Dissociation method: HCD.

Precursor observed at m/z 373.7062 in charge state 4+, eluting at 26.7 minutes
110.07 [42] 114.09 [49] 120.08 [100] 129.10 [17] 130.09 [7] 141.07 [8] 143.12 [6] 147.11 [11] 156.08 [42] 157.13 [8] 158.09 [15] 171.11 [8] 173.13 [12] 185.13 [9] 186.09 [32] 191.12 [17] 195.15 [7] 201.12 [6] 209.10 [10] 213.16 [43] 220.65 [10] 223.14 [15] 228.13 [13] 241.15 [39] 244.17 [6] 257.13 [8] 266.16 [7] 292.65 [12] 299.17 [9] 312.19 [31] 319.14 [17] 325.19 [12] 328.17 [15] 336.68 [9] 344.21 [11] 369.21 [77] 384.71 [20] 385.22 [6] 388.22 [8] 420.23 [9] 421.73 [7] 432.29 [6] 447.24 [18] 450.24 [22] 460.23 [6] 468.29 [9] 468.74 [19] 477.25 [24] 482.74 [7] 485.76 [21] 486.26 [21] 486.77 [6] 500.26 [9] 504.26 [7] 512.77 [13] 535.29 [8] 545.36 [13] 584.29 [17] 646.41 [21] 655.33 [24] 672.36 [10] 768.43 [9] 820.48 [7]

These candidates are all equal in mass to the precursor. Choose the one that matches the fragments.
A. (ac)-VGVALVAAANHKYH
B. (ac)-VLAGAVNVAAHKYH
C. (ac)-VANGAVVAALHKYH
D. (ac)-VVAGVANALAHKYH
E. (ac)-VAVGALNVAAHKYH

(ac)-VVAGVANALAHKYH, choice D. How many b and y ions does each candidate match? 7 for A, 7 for B, 8 for C, 16 for D and 9 for E.

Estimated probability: 0.99
Fragment annotation:
m/z 110.07: H immonium
m/z 114.09: a1
m/z 143.12: int. VA-CO
m/z 156.08: y1
m/z 157.13: int. AL-CO
m/z 158.09: int. AN-CO
m/z 171.11: int. VA
m/z 185.13: int. AL
m/z 186.09: int. AN
m/z 209.10: int. AH
m/z 213.16: a2
m/z 223.14: b2-H2O
m/z 228.13: int. VAG
m/z 241.15: b2
m/z 257.13: int. ANA
m/z 266.16: int. HK
m/z 292.65: y4++
m/z 299.17: int. NAL
m/z 312.19: b3
m/z 319.14: y2
m/z 328.17: y5++
m/z 369.21: b4
m/z 384.71: y6++
m/z 420.23: y7++
m/z 447.24: y3
m/z 468.29: b5
m/z 468.74: y8-NH3++
m/z 477.25: y8++
m/z 500.26: int. AHKY
m/z 504.26: y9-NH3++
m/z 512.77: y9++
m/z 584.29: y4
m/z 655.33: y5
m/z 768.43: y6